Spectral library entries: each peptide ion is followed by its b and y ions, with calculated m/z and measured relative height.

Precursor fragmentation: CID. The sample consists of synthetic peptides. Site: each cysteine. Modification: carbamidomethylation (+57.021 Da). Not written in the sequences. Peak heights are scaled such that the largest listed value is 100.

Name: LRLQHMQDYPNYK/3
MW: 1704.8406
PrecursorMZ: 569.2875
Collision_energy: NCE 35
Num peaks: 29
261.140 2 y4(2+)
270.192 4 b2
310.176 9 y2
324.701 37 b5(2+)
342.671 3 y5(2+)
383.277 3 b3
390.221 26 b6(2+)
400.185 3 y6(2+)
424.219 4 y3
454.250 36 b7(2+)
464.214 5 y7(2+)
511.335 100 b4
521.272 39 y4
529.734 35 y8(2+)
593.295 39 b9(2+)
598.264 12 y9(2+)
641.822 7 b10(2+)
648.394 88 b5
684.335 54 y5
698.843 68 b11(2+)
718.835 8 y11(2+)
779.435 17 b6
780.375 38 b12(2+)
799.362 48 y6
907.493 4 b7
927.421 43 y7
1022.520 6 b8
1058.461 12 y8
1185.583 9 b9

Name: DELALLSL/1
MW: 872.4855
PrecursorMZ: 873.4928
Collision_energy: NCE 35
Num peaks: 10
332.218 2 y3
358.161 2 b3
429.198 23 b4
445.302 2 y4
516.339 4 y5
542.282 26 b5
629.423 15 y6
655.366 87 b6
742.398 100 b7
758.466 2 y7

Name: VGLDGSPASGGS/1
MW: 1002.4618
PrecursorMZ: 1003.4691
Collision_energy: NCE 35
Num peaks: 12
307.125 1 y4
475.215 100 y6
529.262 2 b6
562.247 8 y7
619.268 16 y8
697.352 17 b8
734.295 9 y9
784.384 18 b9
841.405 13 b10
847.379 13 y10
898.427 32 b11
904.401 6 y11

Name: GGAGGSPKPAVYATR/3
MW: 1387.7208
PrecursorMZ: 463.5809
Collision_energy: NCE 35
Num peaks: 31
175.119 2 y1
186.087 14 b3
243.109 15 b4
255.637 51 y4(2+)
276.167 19 y2
300.130 11 b5
305.171 14 y5(2+)
306.659 4 b8(2+)
347.204 57 y3
355.185 2 b9(2+)
387.162 16 b6
389.216 41 y7(2+)
390.704 14 b10(2+)
440.238 70 b11(2+)
453.264 5 y8(2+)
501.790 68 y9(2+)
510.267 100 y4
521.769 19 b12(2+)
545.306 25 y10(2+)
557.288 11 b13(2+)
573.817 52 y11(2+)
602.328 91 y12(2+)
607.812 2 b14(2+)
609.336 14 y5
612.310 11 b8
637.846 29 y13(2+)
666.357 2 y14(2+)
680.373 3 y6
777.425 10 y7
780.400 11 b10
879.468 24 b11

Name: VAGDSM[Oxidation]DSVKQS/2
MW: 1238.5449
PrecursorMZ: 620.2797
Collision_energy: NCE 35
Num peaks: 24
228.134 2 b3
234.108 17 y2
343.161 7 b4
362.203 55 y3
430.193 2 b5
449.203 3 y8(2+)
461.272 4 y4
503.729 1 b10(2+)
506.716 2 y9(2+)
535.227 47 y10(2+)
548.304 14 y5
567.758 100 b11(2+)
570.745 32 y11(2+)
577.229 7 b6
663.331 8 y6
692.256 14 b7
779.288 5 b8
810.366 7 y7
878.356 74 b9
897.398 22 y8
1006.451 74 b10
1012.425 4 y9
1069.447 28 y10
1140.484 4 y11

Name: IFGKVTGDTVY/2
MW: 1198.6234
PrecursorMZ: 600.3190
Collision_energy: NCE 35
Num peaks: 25
182.081 13 y1
261.160 14 b2
281.150 8 y2
318.181 3 b3
382.197 4 y3
409.724 3 b8(2+)
441.732 5 y8(2+)
446.276 10 b4
460.248 21 b9(2+)
470.243 2 y9(2+)
497.224 2 y4
509.782 100 b10(2+)
543.777 9 y10(2+)
545.345 16 b5
554.246 14 y5
646.392 17 b6
655.293 7 y6
703.414 4 b7
754.362 4 y7
818.441 12 b8
882.457 4 y8
919.488 26 b9
939.478 39 y9
1018.557 52 b10
1086.547 2 y10

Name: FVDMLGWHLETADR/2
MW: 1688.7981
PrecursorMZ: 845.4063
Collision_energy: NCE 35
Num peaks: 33
247.144 2 b2
290.146 2 y2
361.183 4 y3
362.171 21 b3
421.212 3 y7(2+)
462.231 25 y4
493.212 5 b4
514.251 4 y8(2+)
542.762 6 y9(2+)
550.273 1 b9(2+)
591.273 18 y5
599.304 11 y10(2+)
606.296 8 b5
614.795 1 b10(2+)
663.317 6 b6
665.318 42 b11(2+)
700.837 4 b12(2+)
704.357 33 y6
722.338 39 y12(2+)
758.350 2 b13(2+)
771.872 6 y13(2+)
841.416 2 y7
986.455 17 b8
1027.496 33 y8
1084.517 100 y9
1099.539 14 b9
1197.601 20 y10
1228.582 12 b10
1328.642 4 y11
1329.630 7 b11
1400.667 2 b12
1443.669 8 y12
1515.694 11 b13

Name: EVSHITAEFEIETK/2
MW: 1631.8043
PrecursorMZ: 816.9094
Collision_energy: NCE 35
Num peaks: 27
248.160 2 y2
377.203 5 y3
453.209 12 b4
490.287 10 y4
566.293 24 b5
619.330 7 y5
628.812 2 b11(2+)
659.338 15 y11(2+)
667.341 10 b6
693.333 7 b12(2+)
702.854 51 y12(2+)
738.378 7 b7
743.857 2 b13(2+)
752.388 7 y13(2+)
766.398 15 y6
867.421 10 b8
895.441 15 y7
966.478 24 y8
1014.489 5 b9
1067.526 100 y9
1143.532 12 b10
1180.610 37 y10
1256.616 7 b11
1317.668 2 y11
1385.658 10 b12
1404.701 5 y12
1486.706 2 b13

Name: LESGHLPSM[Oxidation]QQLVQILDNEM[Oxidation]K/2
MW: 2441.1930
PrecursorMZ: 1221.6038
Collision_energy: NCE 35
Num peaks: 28
524.246 21 b5
537.234 26 y4
609.824 21 y10(2+)
637.330 100 b6
652.261 16 y5
765.345 26 y6
878.429 21 y7
903.442 5 y15(2+)
959.984 21 y16(2+)
968.451 5 b9
1006.487 26 y8
1028.514 11 y17(2+)
1057.024 11 y18(2+)
1075.033 5 b19(2+)
1096.509 11 b10
1100.541 47 y19(2+)
1105.556 21 y9
1148.551 16 b20(2+)
1337.652 16 b12
1346.698 5 y11
1436.720 42 b13
1474.757 5 y12
1564.779 21 b14
1677.863 37 b15
1790.947 26 b16
1805.877 100 y15
1905.974 32 b17
1918.961 11 y16

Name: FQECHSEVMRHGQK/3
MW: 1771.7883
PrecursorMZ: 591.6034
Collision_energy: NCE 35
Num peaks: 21
276.134 18 b2
405.177 4 b3
428.235 8 y7(2+)
459.674 1 b7(2+)
469.252 3 y4
492.756 1 y8(2+)
509.208 3 b8(2+)
536.272 18 y9(2+)
565.208 2 b4
574.729 6 b9(2+)
604.801 5 y10(2+)
625.353 2 y5
652.779 3 b10(2+)
684.817 21 y11(2+)
702.266 2 b5
721.309 3 b11(2+)
749.338 100 y12(2+)
756.393 2 y6
813.367 16 y13(2+)
855.462 1 y7
918.341 3 b7

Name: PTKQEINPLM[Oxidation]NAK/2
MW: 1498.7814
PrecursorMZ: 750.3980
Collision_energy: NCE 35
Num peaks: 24
327.203 18 b3
332.193 11 y3
455.261 24 b4
479.228 16 y4
584.304 18 b5
587.300 5 y10(2+)
592.312 5 y5
641.827 8 b11(2+)
651.348 79 y11(2+)
677.345 21 b12(2+)
689.365 100 y6
697.388 82 b6
701.872 18 y12(2+)
803.408 87 y7
811.431 61 b7
908.484 3 b8
916.492 47 y8
1021.568 16 b9
1045.535 45 y9
1168.603 8 b10
1173.593 39 y10
1282.646 5 b11
1301.688 5 y11
1353.683 5 b12

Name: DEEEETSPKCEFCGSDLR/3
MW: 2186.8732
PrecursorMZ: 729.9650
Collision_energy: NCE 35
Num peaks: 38
245.077 10 b2
245.635 2 y4(2+)
288.203 27 y2
354.161 3 y6(2+)
374.119 8 b3
403.230 5 y3
427.695 7 y7(2+)
490.262 12 y4
492.216 7 y8(2+)
503.162 14 b4
523.220 5 b9(2+)
547.283 51 y5
572.232 12 y9(2+)
603.235 3 b10(2+)
632.205 19 b5
636.279 31 y10(2+)
667.756 19 b11(2+)
684.805 64 y11(2+)
707.314 100 y6
741.290 10 b12(2+)
778.845 78 y13(2+)
820.284 17 b7
821.306 20 b13(2+)
843.367 61 y14(2+)
849.817 7 b14(2+)
854.383 15 y7
893.333 5 b15(2+)
907.888 61 y15(2+)
917.337 7 b8
950.846 15 b16(2+)
972.409 71 y16(2+)
983.425 7 y8
1007.388 8 b17(2+)
1045.432 3 b9
1143.456 7 y9
1205.463 2 b10
1334.505 7 b11
1481.574 3 b12

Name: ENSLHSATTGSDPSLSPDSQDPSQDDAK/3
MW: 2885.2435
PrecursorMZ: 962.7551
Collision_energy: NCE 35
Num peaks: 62
333.177 2 y3
380.677 2 y7(2+)
444.209 1 b4
448.204 5 y4
499.731 1 b10(2+)
502.220 1 y9(2+)
543.247 9 b11(2+)
576.262 2 y5
581.268 2 b5
600.760 3 b12(2+)
603.249 2 y11(2+)
649.286 3 b13(2+)
651.776 66 y12(2+)
663.294 4 y6
668.300 3 b6
692.802 6 b14(2+)
695.292 44 y13(2+)
739.337 4 b7
749.344 24 b15(2+)
751.834 10 y14(2+)
760.347 71 y7
792.860 29 b16(2+)
795.350 1 y15(2+)
840.385 7 b8
841.387 3 b17(2+)
843.876 100 y16(2+)
875.374 28 y8
898.900 14 b18(2+)
901.390 15 y17(2+)
941.432 13 b9
942.416 11 b19(2+)
944.906 27 y18(2+)
973.417 1 y19(2+)
998.454 6 b10
1003.433 5 y9
1006.446 15 b20(2+)
1023.940 9 y20(2+)
1063.959 42 b21(2+)
1074.464 4 y21(2+)
1085.486 12 b11
1090.465 14 y10
1109.983 2 y22(2+)
1112.485 4 b22(2+)
1153.499 3 y23(2+)
1200.513 54 b12
1205.492 5 y11
1220.031 8 b24(2+)
1222.028 4 y24(2+)
1277.544 5 b25(2+)
1278.570 3 y25(2+)
1297.566 2 b13
1302.544 92 y12
1322.086 3 y26(2+)
1335.058 11 b26(2+)
1370.576 7 b27(2+)
1384.598 7 b14
1389.576 51 y13
1497.682 19 b15
1502.661 4 y14
1584.714 22 b16
1589.693 2 y15
1686.745 2 y16

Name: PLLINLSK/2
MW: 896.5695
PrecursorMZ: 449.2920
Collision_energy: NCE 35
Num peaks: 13
147.113 1 y1
211.144 28 b2
234.145 2 y2
324.228 9 b3
347.229 2 y3
437.312 3 b4
461.272 6 y4
551.355 2 b5
574.356 25 y5
664.439 2 b6
687.440 100 y6
751.471 2 b7
800.524 16 y7